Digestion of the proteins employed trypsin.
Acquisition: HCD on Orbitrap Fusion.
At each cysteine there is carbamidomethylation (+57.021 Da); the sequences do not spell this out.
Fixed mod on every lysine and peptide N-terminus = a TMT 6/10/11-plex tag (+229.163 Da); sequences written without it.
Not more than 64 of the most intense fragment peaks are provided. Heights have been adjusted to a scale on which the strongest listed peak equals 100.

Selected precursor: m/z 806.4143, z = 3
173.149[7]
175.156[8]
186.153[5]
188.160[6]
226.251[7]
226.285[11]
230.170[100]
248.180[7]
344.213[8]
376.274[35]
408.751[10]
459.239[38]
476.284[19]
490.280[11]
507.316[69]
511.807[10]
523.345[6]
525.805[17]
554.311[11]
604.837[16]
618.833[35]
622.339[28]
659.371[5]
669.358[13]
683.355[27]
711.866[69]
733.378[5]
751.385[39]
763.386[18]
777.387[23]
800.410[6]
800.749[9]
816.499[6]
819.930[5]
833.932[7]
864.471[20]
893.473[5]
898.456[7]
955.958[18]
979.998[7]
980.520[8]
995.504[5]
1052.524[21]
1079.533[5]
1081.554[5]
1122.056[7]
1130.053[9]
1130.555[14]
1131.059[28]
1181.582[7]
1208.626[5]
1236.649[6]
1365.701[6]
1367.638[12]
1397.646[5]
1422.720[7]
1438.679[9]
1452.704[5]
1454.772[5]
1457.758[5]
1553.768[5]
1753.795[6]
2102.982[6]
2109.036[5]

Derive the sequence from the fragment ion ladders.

The precursor sits at m/z 806.4143 with charge 3+, so the neutral mass is 2416.221 Da.

y series, read from the C-terminus, beginning at water plus a proton (19.018):
y1 376.274: +357.256 = K(+229.16)
y2 507.316: +131.042 = M
y3 622.339: +115.023 = D
y4 751.385: +129.046 = E
y5 864.471: +113.086 = L/I
y6 995.504: +131.033 = M
y7 1052.524: +57.020 = G
y8 1181.582: +129.058 = E
y10 1367.638: +186.056 = a gap that fits A + D, or E + G (order open)
y11 1438.679: +71.041 = A
Step from the final y ion to the whole peptide (MH+): 978.55 = a gap of unknown composition

b ions, from the N-terminus, starting at a proton (1.007):
b1 344.213: +343.206 = N with the terminal +229.16
b2 459.239: +115.026 = D
b3 816.499: +357.260 = K(+229.16)
b(n) 1236.649: +420.150 = a gap of unknown composition
b(n) 1365.701: +129.052 = E
b(n) 1422.720: +57.019 = G
b(n) 1553.768: +131.048 = M

Across the two ladders, b 816.499 to the complement of y 1438.679: 163.06 = Y

From these steps alone: NDKYA(186.056 Da)EGMLEDMK. Leu and Ile weigh the same, so both are written L.

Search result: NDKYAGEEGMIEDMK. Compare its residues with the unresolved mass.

186.056 = GE (calculated 186.064)
Total: 2416.222 Da calculated, 2416.221 Da from the precursor.

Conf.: very high, 99%
Explained peaks: 230.170 -> whole tag, 344.213 -> b1, 376.274 -> y1, 408.751 -> b3^2, 459.239 -> b2, 490.280 -> b4^2, 507.316 -> y2, 525.805 -> b5^2, 554.311 -> b6^2, 618.833 -> b7^2, 622.339 -> y3, 683.355 -> b8^2, 711.866 -> b9^2, 733.378 -> y4-H2O, 751.385 -> y4, 777.387 -> b10^2, 800.410 -> prec-H2O^3, 800.749 -> prec-NH3^3, 816.499 -> b3, 833.932 -> b11^2, 864.471 -> y5, 898.456 -> b12^2, 955.958 -> b13^2, 979.998 -> y13^2, 995.504 -> y6, 1052.524 -> y7, 1181.582 -> y8, 1236.649 -> b7, 1365.701 -> b8, 1367.638 -> y10, 1422.720 -> b9, 1438.679 -> y11, 1553.768 -> b10